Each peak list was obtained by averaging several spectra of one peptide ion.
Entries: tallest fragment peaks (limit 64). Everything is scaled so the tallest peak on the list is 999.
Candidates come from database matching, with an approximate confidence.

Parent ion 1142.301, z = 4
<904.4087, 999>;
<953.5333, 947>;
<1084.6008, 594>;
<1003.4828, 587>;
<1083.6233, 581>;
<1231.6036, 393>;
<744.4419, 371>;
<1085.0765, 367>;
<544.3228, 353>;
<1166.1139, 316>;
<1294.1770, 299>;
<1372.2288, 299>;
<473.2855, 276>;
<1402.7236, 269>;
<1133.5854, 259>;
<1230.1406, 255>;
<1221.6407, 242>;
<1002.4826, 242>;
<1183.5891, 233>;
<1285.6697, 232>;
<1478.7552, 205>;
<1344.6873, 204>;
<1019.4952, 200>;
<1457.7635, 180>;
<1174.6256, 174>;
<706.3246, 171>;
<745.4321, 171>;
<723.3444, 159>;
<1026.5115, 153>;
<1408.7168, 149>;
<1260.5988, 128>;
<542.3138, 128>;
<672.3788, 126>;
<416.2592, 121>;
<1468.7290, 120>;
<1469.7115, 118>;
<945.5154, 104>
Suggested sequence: LFSFN[Deamidated]NPAGAC[Carbamidomethyl]PTC[Carbamidomethyl]DGLGVQQYFDPDRVIQNPELSLAGGAIR - uncertain / LFSFNN[Deamidated]PAGAC[Carbamidomethyl]PTC[Carbamidomethyl]DGLGVQQYFDPDRVIQNPELSLAGGAIR - uncertain
Protein: UvrABC system protein A (uvrA, P0A698)
Fragment ions for the first candidate: 953.5333 y18++, 1083.6233 y11, 744.4419 y8, 544.3228 y6, 1166.1139 y21++, 1294.1770 y23++, 1372.2288 y25++, 473.2855 y5, 1230.1406 y22++, 1221.6407 y22-NH3++, 1002.4826 b10-H2O, 1285.6697 y23-NH3++, 706.3246 b6-H2O, 542.3138 y11++, 416.2592 y4

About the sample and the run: Organism(s): Escherichia coli. The fragmentation method was HCD.